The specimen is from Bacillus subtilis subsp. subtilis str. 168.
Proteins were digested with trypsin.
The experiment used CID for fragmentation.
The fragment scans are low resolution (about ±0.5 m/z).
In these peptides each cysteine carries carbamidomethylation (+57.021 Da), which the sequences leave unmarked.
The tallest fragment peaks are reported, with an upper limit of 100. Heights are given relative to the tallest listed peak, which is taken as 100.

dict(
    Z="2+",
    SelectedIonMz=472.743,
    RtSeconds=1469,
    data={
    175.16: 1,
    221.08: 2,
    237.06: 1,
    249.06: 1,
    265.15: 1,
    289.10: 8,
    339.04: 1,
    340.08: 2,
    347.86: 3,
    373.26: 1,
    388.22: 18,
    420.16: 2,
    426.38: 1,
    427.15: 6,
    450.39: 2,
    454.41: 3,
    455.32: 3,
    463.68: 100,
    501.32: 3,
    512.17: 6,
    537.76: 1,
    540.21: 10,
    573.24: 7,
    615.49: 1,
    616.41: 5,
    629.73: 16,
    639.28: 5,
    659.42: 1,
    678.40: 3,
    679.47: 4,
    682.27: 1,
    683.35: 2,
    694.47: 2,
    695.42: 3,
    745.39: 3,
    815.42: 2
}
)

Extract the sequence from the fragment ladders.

At charge 2+, a precursor m/z of 472.743 gives a neutral mass of 943.471 Da.

y ions read from the C-terminal end; the starting point is water plus a proton (19.018):
y1 175.16: +156.14 = R
y2 289.10: +113.94 = N
y3 388.22: +99.12 = V
y4 501.32: +113.10 = L/I
y5 616.41: +115.09 = D
y6 745.39: +128.98 = E
What is left from the last y ion to MH+: 199.09 = a gap that fits A + K/Q (order open)

Result: <gap 199.09>EDLVNR, incomplete where a mass is shown. L = Leu or Ile.

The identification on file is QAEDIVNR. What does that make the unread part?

199.09 = QA (calculated 199.096)
Peptide mass: 943.472 Da (calculated).

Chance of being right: 99%
Matched peaks:
- y1, 175.16
- y2, 289.10
- y3, 388.22
- b4-17, 427.15
- parent-18^2+, 463.68
- y4, 501.32
- b5-17, 540.21
- y5, 616.41
- b6-17, 639.28
- y6, 745.39